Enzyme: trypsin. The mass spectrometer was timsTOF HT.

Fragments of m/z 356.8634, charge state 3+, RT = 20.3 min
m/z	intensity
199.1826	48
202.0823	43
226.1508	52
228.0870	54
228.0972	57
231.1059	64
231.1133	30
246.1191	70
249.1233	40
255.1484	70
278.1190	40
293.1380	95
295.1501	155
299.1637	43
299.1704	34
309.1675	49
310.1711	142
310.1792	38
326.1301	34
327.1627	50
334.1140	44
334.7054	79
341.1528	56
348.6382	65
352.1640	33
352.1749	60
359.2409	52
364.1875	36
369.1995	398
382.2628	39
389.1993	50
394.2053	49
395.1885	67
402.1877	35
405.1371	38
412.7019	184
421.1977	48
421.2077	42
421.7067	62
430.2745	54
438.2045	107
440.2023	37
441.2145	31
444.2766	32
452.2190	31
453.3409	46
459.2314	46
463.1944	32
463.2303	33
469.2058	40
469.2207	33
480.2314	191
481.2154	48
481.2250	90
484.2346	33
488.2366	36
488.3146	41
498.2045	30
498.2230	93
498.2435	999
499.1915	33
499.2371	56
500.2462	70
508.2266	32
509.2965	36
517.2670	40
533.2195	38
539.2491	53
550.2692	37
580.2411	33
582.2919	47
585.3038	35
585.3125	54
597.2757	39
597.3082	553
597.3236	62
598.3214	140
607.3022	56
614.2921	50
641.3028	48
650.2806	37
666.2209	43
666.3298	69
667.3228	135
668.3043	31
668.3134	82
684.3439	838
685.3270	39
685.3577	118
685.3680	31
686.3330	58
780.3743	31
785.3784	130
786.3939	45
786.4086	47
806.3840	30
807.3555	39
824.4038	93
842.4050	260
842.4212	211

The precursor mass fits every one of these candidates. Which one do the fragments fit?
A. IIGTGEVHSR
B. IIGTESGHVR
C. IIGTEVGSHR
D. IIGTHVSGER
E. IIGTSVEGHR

Answer: E
Tally of matched b and y ions: 4 for A, 4 for B, 4 for C, 4 for D and 8 for E.

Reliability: high, 99%
Ion assignments:
* 369.1995 = y3
* 498.2435 = y4
* 597.3082 = y5
* 299.1637 = y5++
* 684.3439 = y6
* 785.3784 = y7
* 842.4050 = y8
* 421.7067 = y8++
* 295.1501 = y2-NH3
* 352.1749 = y3-NH3
* 480.2314 = y4-H2O
* 481.2154 = y4-NH3
* 666.3298 = y6-H2O
* 667.3228 = y6-NH3
* 824.4038 = y8-H2O
* 412.7019 = y8-H2O++
* 199.1826 = a2